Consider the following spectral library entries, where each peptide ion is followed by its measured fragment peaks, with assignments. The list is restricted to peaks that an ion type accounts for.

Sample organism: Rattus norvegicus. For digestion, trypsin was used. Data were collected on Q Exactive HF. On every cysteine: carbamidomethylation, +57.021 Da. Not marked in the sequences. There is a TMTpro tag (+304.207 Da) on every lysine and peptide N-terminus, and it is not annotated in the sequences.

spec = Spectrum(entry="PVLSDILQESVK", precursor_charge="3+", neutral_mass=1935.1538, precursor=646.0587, data=[(199.1805, 2.5, "int IL-CO"), (201.1233, 1.9, "int LS"), (203.0662, 1.8, "int SD"), (227.1754, 2.1, "int IL"), (230.1136, 1.8, "int QE-CO"), (240.0979, 1.8, "int QE-H2O"), (242.1499, 6.1, "int LQ"), (258.1085, 4.5, "int QE"), (298.1393, 2.8, "int LSD-H2O"), (305.2142, 5.4, "intact tag"), (316.1503, 2.7, "int LSD"), (451.3199, 48.7, "y1+"), (473.3406, 2.1, "a2+"), (501.3358, 24.2, "b2+"), (550.3884, 14.8, "y2+"), (614.4197, 21.0, "b3+"), (637.4211, 24.3, "y3+"), (683.4416, 4.9, "b4-H2O+"), (701.4518, 6.8, "b4+"), (748.4525, 3.7, "y4-H2O+"), (766.4635, 17.6, "y4+"), (798.4680, 5.4, "b5-H2O+"), (816.4785, 100.0, "b5+"), (876.5106, 5.7, "y5-H2O+"), (877.4948, 6.9, "y5-NH3+"), (894.5217, 7.2, "y5+"), (901.5674, 4.3, "a6+"), (929.5627, 42.2, "b6+"), (1007.6043, 1.8, "y6+"), (1014.6514, 1.3, "a7+"), (1042.6471, 17.6, "b7+"), (1299.7478, 1.8, "b9+")])
Probability: 99%